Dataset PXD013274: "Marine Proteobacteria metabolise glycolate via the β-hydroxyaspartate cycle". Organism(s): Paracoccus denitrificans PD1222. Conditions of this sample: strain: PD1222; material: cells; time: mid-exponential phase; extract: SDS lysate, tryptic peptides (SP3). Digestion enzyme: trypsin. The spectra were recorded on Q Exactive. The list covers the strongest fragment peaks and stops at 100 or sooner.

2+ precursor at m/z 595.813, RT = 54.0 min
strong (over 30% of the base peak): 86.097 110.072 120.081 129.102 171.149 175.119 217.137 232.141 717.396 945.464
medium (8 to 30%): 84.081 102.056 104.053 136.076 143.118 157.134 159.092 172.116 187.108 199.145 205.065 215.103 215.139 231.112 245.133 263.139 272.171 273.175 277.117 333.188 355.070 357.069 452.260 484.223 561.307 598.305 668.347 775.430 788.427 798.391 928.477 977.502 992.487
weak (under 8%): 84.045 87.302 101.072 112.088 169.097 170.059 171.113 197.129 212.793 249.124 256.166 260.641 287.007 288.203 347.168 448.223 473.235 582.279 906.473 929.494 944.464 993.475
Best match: VVGM[Oxidation]AGVLDSAR
Match confidence: secure
Modifications: oxidation on M4
Calculated monoisotopic mass: 1189.6125 Da
Matched intensity: 33%
Bonds covered: 8 of 11
Neutral mass: 1189.611 Da
Stretches of unproven order: G6-V7, L8-D9
Fragment ions: 86.097 (imm. L/I) | 104.053 (imm. M) | 112.088 (imm. R-NH3) | 171.149 (a2+) | 175.119 (y1+) | 199.145 (b2+) | 256.166 (b3+) | 333.188 (y3+) | 561.307 (y5+) | 717.396 (y7+) | 788.427 (y8+) | 945.464 (b10+) | 992.487 (y10+)